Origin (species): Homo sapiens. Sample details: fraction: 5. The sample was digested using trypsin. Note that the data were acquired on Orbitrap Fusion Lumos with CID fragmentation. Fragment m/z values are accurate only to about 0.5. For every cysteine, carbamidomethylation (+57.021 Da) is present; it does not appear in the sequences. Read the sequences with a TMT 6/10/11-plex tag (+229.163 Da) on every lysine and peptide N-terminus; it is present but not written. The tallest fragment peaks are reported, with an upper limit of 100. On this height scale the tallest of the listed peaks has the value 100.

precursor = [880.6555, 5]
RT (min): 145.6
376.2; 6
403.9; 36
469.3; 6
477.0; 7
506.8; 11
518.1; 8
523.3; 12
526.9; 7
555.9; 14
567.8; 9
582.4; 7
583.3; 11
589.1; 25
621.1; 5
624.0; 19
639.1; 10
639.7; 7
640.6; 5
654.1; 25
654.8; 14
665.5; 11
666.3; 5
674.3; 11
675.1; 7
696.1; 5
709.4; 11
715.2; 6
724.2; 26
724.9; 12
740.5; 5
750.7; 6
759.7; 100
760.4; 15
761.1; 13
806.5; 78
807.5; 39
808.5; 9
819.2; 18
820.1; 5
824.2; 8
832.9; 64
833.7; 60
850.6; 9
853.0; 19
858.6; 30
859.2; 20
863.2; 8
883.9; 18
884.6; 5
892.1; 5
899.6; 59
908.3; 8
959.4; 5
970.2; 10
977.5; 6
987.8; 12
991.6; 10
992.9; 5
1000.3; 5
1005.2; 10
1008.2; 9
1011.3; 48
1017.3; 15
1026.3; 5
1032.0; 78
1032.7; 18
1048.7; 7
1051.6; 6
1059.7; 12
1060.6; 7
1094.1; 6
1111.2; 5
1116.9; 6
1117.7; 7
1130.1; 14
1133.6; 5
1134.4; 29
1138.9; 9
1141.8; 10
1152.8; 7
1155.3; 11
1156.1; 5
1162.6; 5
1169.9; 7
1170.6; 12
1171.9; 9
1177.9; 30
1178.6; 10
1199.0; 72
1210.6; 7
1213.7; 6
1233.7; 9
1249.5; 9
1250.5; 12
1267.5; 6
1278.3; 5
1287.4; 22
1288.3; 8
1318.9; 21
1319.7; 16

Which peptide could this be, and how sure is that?
* KIGYNPDTVAFVPISGWNGDNM(ox)LEPSANMPWFK: 95%

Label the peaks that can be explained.
759.7 → b10 2+
806.5 → y4
832.9 → b11 2+
807.5 → y4 M+1
403.9 → y4 2+
724.2 → b9 2+
654.1 → y9 2+
1318.9 → y21 2+
624.0 → b7 2+
987.8 → b14 2+
523.3 → y2
1059.7 → b16 2+
709.4 → y3
1141.8 → y17 2+
991.6 → y15 2+
518.1 → b5 2+
1152.8 → b17 2+
1048.7 → y16 2+
1213.7 → y19 2+
376.2 → y1
1051.6 → y6
740.5 → b3-NH3

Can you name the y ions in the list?
y1, y2, y3, y4, y6, y9, y15, y16, y17, y19 and y21.

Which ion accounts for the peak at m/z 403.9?
Assignment for m/z 403.9: y4 2+, i.e. the last 4 residues (PWFK), charge 2+.